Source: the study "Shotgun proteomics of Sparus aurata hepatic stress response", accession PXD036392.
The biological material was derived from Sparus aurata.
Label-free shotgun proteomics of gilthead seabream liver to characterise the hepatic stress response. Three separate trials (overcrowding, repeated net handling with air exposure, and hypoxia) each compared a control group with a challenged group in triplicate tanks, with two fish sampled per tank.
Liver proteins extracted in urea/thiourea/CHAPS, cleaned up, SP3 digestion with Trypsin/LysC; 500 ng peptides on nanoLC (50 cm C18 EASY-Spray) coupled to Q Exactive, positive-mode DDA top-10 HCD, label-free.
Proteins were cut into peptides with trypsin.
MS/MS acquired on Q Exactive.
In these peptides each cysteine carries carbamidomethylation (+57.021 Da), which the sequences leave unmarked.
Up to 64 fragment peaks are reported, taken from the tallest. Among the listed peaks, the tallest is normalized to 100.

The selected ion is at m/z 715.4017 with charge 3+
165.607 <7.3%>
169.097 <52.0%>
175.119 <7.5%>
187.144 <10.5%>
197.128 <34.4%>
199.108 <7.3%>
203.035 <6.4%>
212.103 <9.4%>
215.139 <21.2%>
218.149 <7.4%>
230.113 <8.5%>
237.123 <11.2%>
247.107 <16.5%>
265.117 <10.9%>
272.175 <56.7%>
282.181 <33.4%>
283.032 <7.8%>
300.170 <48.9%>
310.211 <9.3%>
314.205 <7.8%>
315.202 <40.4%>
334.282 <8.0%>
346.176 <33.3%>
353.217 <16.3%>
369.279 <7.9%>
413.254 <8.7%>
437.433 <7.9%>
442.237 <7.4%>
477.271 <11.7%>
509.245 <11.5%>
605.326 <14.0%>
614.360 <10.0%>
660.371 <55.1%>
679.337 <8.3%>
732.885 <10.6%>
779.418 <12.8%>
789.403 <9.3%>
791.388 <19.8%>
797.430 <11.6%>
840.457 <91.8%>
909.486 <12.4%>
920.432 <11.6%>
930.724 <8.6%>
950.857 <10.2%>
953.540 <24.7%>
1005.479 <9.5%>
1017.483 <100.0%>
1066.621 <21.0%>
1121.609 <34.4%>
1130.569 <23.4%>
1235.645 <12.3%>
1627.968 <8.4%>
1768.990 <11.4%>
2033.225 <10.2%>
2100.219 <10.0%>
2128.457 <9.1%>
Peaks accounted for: {"218.15": "y2", "315.20": "y3", "660.37": "y6", "797.43": "y7", "1121.61": "y10", "1235.65": "y11", "732.89": "y13²⁺", "215.14": "b2", "779.42": "y7-H2O", "197.13": "b2-H2O", "310.21": "b3-H2O", "187.14": "a2", "282.18": "int. IPA", "346.18": "int. PFT", "353.22": "int. PALA"}
Candidates, best first:
#1 ITIPALATQNPNIHPFTPAK: 0.90
Molecular formula: C99H158N26O27
Theoretical neutral mass: 2143.1790 Da
Share of listed intensity explained: 32%
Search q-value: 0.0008
Protein's organism: Sparus aurata
Likely co-fragmented peptide: YTVIIPEQLTPR, 2+, precursor 715.41. Ions: y1 175.12, b2 265.12, b4 477.27, y5 614.36, y7 840.46, y8 953.54, y9 1066.62